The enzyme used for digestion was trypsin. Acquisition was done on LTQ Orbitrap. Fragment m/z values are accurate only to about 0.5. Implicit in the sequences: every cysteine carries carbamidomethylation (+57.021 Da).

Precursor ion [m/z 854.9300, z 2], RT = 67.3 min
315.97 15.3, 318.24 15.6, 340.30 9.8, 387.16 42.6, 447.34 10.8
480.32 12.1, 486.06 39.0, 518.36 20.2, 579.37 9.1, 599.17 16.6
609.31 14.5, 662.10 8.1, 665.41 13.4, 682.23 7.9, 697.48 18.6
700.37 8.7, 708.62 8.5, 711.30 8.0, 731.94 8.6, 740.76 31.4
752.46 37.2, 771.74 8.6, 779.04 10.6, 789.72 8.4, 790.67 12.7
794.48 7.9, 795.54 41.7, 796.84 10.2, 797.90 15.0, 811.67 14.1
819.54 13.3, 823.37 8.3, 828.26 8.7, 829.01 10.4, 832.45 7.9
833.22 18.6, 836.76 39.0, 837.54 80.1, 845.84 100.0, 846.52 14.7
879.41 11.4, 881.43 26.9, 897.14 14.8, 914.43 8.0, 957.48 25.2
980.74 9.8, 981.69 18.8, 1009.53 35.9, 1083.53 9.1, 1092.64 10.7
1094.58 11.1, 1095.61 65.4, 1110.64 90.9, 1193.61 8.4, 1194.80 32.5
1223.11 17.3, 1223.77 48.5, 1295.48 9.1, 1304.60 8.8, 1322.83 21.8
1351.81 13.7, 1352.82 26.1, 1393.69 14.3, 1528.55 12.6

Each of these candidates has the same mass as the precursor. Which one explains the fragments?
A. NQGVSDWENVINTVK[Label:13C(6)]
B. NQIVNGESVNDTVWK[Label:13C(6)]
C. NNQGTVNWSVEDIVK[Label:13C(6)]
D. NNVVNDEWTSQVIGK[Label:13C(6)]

C = NNQGTVNWSVEDIVK[Label:13C(6)].

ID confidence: 99%
Fragment annotation: 340.30 b_3-NH3, 480.32 y_4, 609.31 y_5, 708.62 y_6, 711.30 b_7-NH3, 740.76 y_13^2, 795.54 y_7, 797.90 y_14^2, 845.84 p-H2O^2, 914.43 b_8, 981.69 y_8, 1083.53 b_10-NH3, 1095.61 y_9, 1194.80 y_10, 1352.82 y_12